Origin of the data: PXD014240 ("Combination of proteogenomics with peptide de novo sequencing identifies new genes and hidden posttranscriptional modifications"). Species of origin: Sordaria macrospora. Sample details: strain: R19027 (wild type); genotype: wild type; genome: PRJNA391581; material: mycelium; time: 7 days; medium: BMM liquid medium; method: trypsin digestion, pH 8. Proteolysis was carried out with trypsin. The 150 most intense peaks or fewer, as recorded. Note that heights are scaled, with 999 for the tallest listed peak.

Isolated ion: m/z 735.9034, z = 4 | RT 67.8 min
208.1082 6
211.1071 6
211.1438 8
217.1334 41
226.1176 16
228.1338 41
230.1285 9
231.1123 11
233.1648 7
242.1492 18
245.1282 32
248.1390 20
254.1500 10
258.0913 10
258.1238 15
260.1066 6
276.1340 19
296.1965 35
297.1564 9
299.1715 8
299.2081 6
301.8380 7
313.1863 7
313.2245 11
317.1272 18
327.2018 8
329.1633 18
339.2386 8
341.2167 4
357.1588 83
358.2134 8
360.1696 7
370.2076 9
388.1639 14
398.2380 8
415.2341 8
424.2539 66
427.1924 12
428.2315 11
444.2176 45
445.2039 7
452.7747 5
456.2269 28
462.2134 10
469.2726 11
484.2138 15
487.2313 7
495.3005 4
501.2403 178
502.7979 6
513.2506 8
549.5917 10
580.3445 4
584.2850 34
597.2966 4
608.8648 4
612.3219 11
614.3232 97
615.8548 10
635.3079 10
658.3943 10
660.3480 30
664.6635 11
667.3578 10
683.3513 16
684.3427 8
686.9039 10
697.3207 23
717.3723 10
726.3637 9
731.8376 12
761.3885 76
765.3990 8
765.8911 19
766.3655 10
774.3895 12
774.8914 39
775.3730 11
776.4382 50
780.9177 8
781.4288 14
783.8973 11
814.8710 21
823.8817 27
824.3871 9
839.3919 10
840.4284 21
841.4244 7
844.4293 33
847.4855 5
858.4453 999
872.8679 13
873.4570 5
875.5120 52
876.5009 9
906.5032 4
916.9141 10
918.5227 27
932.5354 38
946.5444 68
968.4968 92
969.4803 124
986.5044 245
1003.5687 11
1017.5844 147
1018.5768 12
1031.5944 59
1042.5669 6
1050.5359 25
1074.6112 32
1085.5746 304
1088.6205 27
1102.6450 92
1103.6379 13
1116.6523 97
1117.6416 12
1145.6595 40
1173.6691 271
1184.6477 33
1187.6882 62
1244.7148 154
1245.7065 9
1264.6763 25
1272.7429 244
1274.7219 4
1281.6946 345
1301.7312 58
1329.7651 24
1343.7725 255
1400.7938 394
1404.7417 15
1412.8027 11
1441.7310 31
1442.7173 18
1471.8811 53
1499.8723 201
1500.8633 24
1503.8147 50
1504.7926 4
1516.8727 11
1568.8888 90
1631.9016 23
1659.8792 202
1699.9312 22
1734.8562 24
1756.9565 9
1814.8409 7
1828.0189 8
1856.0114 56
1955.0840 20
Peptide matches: {"GVPLKHSNVVAAVAGVC(cam)PVVQPFIGPGDR": "confident, 99%"}
Calculated monoisotopic mass: 2939.5804 Da
Share of listed intensity explained: 73%
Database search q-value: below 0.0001
Measured neutral mass: 2939.584 Da
Residues whose order the peaks leave open: G1-P3, L4-V9, P26-R29
Explained peaks:
  858.4453 y8
  1400.7938 b15
  1281.6946 y12
  1085.5746 y10
  1173.6691 b12
  1343.7725 b14
  986.5044 y9
  1272.7429 b13
  1659.8792 b17
  1499.8723 b16
  501.2403 y5
  969.4803 y9-NH3
  614.3232 y6
  968.4968 y9-H2O
  1102.6450 b11
  357.1588 VC(cam)P internal
  761.3885 y7
  424.2539 PVVQ internal
  1031.5944 b10
  1856.0114 b19
  1471.8811 a16
  776.4382 b23+++
  444.2176 y4
  228.1338 VQ internal
  217.1334 PF-CO internal
  932.5354 b9
  296.1965 PVV internal
  1184.6477 y11
  245.1282 PF internal
  1441.7310 y13
  456.2269 VC(cam)PV internal
  1264.6763 y12-NH3
  1500.8633 b16 13C
  1631.9016 a17
  840.4284 y8-H2O
  1955.0840 b20
  242.1492 VAA internal
  329.1633 y3-H2O
  317.1272 GVC(cam) internal
  226.1176 QP internal
  484.2138 y5-NH3
  388.1639 AGVC(cam) internal
  427.1924 y4-NH3
  258.0913 C(cam)P internal
  254.1500 b3
  1756.9565 b18
  211.1438 PL internal
  358.2134 PFI internal
  1828.0189 a19
  339.2386 PLK internal
  327.2018 VVQ internal
  299.1715 AVAG internal
  415.2341 PFIG internal
  841.4244 y8-H2O 13C
  313.1863 NVV internal
  260.1066 VC(cam) internal
  341.2167 VVAA internal
  597.2966 y6-NH3